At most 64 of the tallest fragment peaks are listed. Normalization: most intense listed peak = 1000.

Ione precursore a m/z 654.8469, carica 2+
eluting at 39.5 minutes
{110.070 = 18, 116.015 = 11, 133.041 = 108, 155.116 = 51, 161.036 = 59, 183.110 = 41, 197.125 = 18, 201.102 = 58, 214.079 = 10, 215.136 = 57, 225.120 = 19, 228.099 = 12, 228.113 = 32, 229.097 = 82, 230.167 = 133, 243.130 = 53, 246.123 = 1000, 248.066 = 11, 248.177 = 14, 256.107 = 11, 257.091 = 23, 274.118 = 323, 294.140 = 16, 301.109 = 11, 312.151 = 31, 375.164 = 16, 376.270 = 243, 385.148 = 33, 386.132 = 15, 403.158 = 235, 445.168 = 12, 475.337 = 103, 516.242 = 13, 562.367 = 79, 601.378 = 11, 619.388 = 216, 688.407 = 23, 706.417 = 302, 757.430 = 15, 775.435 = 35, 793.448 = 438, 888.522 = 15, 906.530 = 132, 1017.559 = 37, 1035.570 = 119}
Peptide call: C[Carbamidomethyl]IELSSGSVK[TMT6plex]
Match confidence: 0.99
Formula: C52[13C]4H98N13[15N]O19S
Calculated mass: 1307.6958 Da
Precursor mass error: -12.6 ppm
Intensity explained: 87%
Bonds covered: 8 of 9
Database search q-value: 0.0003
Protein: Sodium/potassium-transporting ATPase subunit alpha-3 (Atp1a3, Q6PIC6)
Observed mass: 1307.679 Da
Fragment annotation:
- y1, 376.270
- y2, 475.337
- y3, 562.367
- y4, 619.388
- y5, 706.417
- y6, 793.448
- y7, 906.530
- y8, 1035.570
- b2, 274.118
- b3, 403.158
- b4, 516.242
- y4-H2O, 601.378
- y5-H2O, 688.407
- y6-H2O, 775.435
- y7-H2O, 888.522
- y8-H2O, 1017.559
- b2-H2O, 256.107
- b3-H2O, 385.148
- a1, 133.041
- a2, 246.123
- a3, 375.164
- IE-CO internal, 215.136
- IE-H2O internal, 225.120
- IE internal, 243.130
- whole tag, 230.167

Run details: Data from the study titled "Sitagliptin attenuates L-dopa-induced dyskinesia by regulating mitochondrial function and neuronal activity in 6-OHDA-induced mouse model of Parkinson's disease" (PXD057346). The sample was taken from Mus musculus. Sample conditions: run type: fraction series; material: striatum; mixed conditions: vehicle + L-dopa and sitagliptin + L-dopa; fraction: fraction 09. The peptides result from digestion with trypsin. Spectra were recorded on Orbitrap Exploris 240 using HCD fragmentation.